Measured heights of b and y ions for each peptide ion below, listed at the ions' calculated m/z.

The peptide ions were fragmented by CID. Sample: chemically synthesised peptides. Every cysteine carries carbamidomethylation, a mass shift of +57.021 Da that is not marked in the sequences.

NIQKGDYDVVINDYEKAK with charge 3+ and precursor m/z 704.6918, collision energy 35
{1245.647, 4%} = b11
{1132.563, 36%} = b10
{1079.573, 14%} = y9
{1033.495, 48%} = b9
{999.513, 5%} = y17++
{983.481, 22%} = b17++
{980.505, 93%} = y8
{947.963, 8%} = b16++
{942.971, 38%} = y16++
{934.427, 45%} = b8
{883.915, 3%} = b15++
{878.941, 17%} = y15++
{867.421, 100%} = y7
{819.400, 8%} = b7
{814.894, 10%} = y14++
{786.383, 5%} = y13++
{753.378, 19%} = y6
{737.862, 3%} = b13++
{728.870, 4%} = y12++
{680.349, 17%} = b12++
{656.336, 13%} = b6
{647.338, 19%} = y11++
{638.351, 3%} = y5
{623.327, 22%} = b11++
{589.824, 30%} = y10++
{566.785, 49%} = b10++
{541.309, 2%} = b5
{540.290, 18%} = y9++
{517.251, 47%} = b9++
{490.756, 36%} = y8++
{484.288, 5%} = b4
{475.287, 1%} = y4
{467.717, 16%} = b8++
{434.214, 4%} = y7++
{410.203, 2%} = b7++
{377.193, 4%} = y6++
{356.193, 7%} = b3
{328.672, 5%} = b6++
{319.679, 1%} = y5++
{271.158, 1%} = b5++
{242.648, 3%} = b4++
{228.134, 6%} = b2
{218.150, 2%} = y2

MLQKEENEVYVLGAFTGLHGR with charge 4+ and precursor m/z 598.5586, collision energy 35
{1264.588, 1%} = b10
{1101.525, 5%} = b9
{1012.014, 1%} = b18++
{1002.456, 9%} = b8
{915.480, 2%} = y9
{873.413, 2%} = b7
{858.458, 1%} = y8
{816.928, 1%} = y15++
{802.903, 1%} = b14++
{787.421, 2%} = y7
{767.385, 3%} = b13++
{759.371, 8%} = b6
{754.062, 17%} = y20+++
{739.705, 5%} = b20+++
{738.874, 10%} = b12++
{716.367, 24%} = y19+++
{695.385, 18%} = y13++
{682.332, 17%} = b11++
{673.681, 12%} = y18+++
{645.851, 100%} = y12++
{640.353, 4%} = y6
{632.798, 14%} = b10++
{630.328, 2%} = b5
{587.969, 1%} = y16+++
{564.320, 34%} = y11++
{551.266, 27%} = b9++
{544.955, 1%} = y15+++
{539.305, 5%} = y5
{514.785, 46%} = y10++
{506.940, 7%} = y14+++
{501.285, 14%} = b4
{482.283, 3%} = y4
{463.926, 4%} = y13+++
{458.243, 60%} = y9++
{437.210, 2%} = b7++
{430.903, 6%} = y12+++
{429.733, 4%} = y8++
{394.214, 4%} = y7++
{376.549, 1%} = y11+++
{373.190, 4%} = b3
{369.199, 4%} = y3
{343.526, 2%} = y10+++
{320.680, 2%} = y6++
{270.156, 1%} = y5++
{263.145, 2%} = y7+++
{245.132, 4%} = b2

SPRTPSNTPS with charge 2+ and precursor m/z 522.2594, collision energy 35
{841.416, 100%} = b8
{740.369, 9%} = b7
{703.326, 3%} = y7
{626.326, 4%} = b6
{602.278, 5%} = y6
{505.225, 13%} = y5
{469.738, 6%} = b9++
{442.241, 10%} = b4
{430.217, 2%} = y8++
{421.212, 8%} = b8++
{341.193, 3%} = b3
{304.150, 5%} = y3
{203.103, 58%} = y2
{185.092, 2%} = b2

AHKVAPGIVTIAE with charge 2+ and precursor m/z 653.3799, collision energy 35
{1158.699, 1%} = b12
{1097.656, 15%} = y11
{1087.662, 13%} = b11
{974.578, 17%} = b10
{969.562, 7%} = y10
{873.531, 39%} = b9
{870.493, 12%} = y9
{799.456, 87%} = y8
{774.462, 35%} = b8
{661.378, 1%} = b7
{645.382, 21%} = y6
{617.861, 12%} = y12++
{604.357, 7%} = b6
{579.853, 100%} = b12++
{549.332, 7%} = y11++
{544.335, 83%} = b11++
{532.298, 20%} = y5
{507.304, 64%} = b5
{487.793, 36%} = b10++
{437.269, 12%} = b9++
{436.267, 13%} = b4
{433.229, 15%} = y4
{387.735, 3%} = b8++
{337.198, 4%} = b3
{332.182, 5%} = y3
{219.098, 9%} = y2
{209.103, 8%} = b2

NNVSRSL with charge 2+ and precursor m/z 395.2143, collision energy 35
{675.378, 4%} = y6
{658.327, 10%} = b6
{571.295, 5%} = b5
{561.336, 56%} = y5
{462.267, 100%} = y4
{415.194, 2%} = b4
{375.235, 14%} = y3
{338.193, 22%} = y6++
{329.667, 26%} = b6++
{328.162, 53%} = b3
{229.093, 45%} = b2
{219.134, 22%} = y2
{132.102, 18%} = y1

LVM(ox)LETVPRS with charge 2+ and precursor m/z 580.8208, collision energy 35
{1055.592, 2%} = b9
{948.482, 24%} = y8
{899.491, 3%} = b8
{802.438, 29%} = b7
{801.446, 30%} = y7
{703.370, 21%} = b6
{688.362, 28%} = y6
{602.322, 14%} = b5
{559.320, 45%} = y5
{528.299, 100%} = b9++
{524.279, 26%} = y9++
{474.745, 52%} = y8++
{473.279, 12%} = b4
{458.272, 31%} = y4
{401.227, 3%} = y7++
{360.195, 30%} = b3
{359.204, 69%} = y3
{344.685, 8%} = y6++
{262.151, 3%} = y2
{213.160, 8%} = b2

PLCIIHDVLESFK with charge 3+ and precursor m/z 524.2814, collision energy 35
{1087.578, 3%} = y9
{974.494, 5%} = y8
{948.497, 2%} = b8
{849.429, 1%} = b7
{837.435, 15%} = y7
{737.392, 37%} = y12++
{722.408, 9%} = y6
{680.850, 100%} = y11++
{639.332, 6%} = b11++
{623.340, 13%} = y5
{600.835, 8%} = y10++
{597.343, 7%} = b5
{595.816, 2%} = b10++
{544.293, 5%} = y9++
{531.294, 2%} = b9++
{510.256, 10%} = y4
{487.751, 9%} = y8++
{484.259, 7%} = b4
{474.752, 6%} = b8++
{425.218, 17%} = b7++
{381.213, 7%} = y3
{371.175, 5%} = b3
{367.705, 10%} = b6++
{312.174, 7%} = y5++
{294.181, 2%} = y2
{211.144, 6%} = b2

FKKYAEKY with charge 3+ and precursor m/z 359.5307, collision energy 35
{801.414, 2%} = y6
{767.409, 8%} = b6
{673.319, 10%} = y5
{638.366, 16%} = b5
{567.329, 2%} = b4
{510.256, 32%} = y4
{465.258, 80%} = y7++
{448.255, 100%} = b7++
{439.219, 30%} = y3
{404.266, 10%} = b3
{401.211, 50%} = y6++
{384.208, 8%} = b6++
{337.163, 20%} = y5++
{319.687, 10%} = b5++
{310.176, 14%} = y2
{284.168, 18%} = b4++
{276.171, 28%} = b2
{255.632, 4%} = y4++
{202.636, 2%} = b3++
{182.081, 28%} = y1